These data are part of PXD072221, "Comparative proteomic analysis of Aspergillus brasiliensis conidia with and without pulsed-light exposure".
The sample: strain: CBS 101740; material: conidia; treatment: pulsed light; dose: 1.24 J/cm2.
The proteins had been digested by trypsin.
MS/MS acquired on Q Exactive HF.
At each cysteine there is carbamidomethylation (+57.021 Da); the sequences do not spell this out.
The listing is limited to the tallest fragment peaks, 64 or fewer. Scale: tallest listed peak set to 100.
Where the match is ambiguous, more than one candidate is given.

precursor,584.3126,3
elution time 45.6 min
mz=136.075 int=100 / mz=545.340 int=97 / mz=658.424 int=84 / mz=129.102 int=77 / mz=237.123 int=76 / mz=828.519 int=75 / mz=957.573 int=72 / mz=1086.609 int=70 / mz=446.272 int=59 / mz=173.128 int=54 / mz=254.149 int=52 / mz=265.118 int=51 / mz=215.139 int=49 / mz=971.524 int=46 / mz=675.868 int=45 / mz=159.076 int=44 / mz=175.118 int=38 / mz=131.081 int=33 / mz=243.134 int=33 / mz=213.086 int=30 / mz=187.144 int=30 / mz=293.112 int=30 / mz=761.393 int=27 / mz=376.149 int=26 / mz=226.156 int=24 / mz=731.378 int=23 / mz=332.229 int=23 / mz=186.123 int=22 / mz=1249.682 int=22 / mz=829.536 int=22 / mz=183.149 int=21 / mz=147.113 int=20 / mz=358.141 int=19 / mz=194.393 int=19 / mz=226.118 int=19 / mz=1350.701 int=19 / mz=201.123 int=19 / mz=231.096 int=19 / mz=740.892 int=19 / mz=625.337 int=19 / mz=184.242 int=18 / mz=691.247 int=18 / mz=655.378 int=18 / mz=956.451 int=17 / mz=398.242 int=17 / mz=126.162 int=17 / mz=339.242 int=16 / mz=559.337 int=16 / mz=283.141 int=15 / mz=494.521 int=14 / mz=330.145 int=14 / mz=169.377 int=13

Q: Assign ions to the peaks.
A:
ion	m/z
y1	147.113
y3	332.229
y4	446.272
y5	545.340
y6	658.424
y9	957.573
y10	1086.609
y11	1249.682
y11^2+	625.337
y12^2+	675.868
b2	159.076
y1-H2O	129.102
y13-H2O^2+	731.378
b3-H2O	254.149
a2	131.081
internal-GK	186.123
internal-TI-CO	187.144
internal-ET-H2O	213.086
internal-TI	215.139
internal-ET	231.096
internal-TY-CO	237.123
internal-IE	243.134
internal-TY	265.118
internal-YE	293.112
imm Y	136.075

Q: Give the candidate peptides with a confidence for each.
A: {"GTIETYEEGLIVNGKK": 0.99}

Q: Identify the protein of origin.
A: Glyceraldehyde-3-phosphate dehydrogenase (ASPBRDRAFT_196232, A0A1L9UKG1), residues 57 to 72.

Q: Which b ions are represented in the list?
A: b2.

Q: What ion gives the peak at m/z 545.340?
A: The m/z 545.340 peak is y5, meaning the last 5 residues (VNGKK), charge 1+.

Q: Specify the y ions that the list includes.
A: y1, y3, y4, y5, y6, y9, y10, y11 and y12.